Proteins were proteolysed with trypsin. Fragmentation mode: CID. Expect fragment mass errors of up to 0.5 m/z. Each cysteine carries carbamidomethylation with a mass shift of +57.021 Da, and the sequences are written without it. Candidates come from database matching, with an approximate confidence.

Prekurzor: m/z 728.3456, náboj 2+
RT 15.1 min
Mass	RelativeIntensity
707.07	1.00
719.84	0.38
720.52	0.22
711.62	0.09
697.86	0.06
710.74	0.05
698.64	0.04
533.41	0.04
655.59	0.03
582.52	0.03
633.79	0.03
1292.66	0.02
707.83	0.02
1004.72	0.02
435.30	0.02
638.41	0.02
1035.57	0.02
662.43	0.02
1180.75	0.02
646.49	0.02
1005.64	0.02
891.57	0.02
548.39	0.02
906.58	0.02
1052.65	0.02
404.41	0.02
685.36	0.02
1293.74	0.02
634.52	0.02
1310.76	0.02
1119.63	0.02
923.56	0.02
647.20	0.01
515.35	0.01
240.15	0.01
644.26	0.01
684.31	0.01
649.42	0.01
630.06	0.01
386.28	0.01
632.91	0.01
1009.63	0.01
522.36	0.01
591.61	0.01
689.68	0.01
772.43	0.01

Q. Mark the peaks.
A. y3 = 404.41, y4 = 533.41, y5 = 662.43, y8 = 1004.72, b7 = 923.56, b8 = 1052.65, b10++ = 655.59, b3-NH3 = 435.30, b8-NH3 = 1035.57, b10-NH3 = 1292.66, b10-NH3 13C = 1293.74

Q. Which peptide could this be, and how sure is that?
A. (+43.01)-HRDLTQEEQEK, probability 0.85; else another sequence or form, probability 0.15

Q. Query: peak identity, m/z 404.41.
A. The ion y3 accounts for m/z 404.41: the last 3 residues (QEK), charge 1+.

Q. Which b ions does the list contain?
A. b7, b8 and b10.

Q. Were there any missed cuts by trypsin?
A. Cleavage did not occur after R2; the total is 1.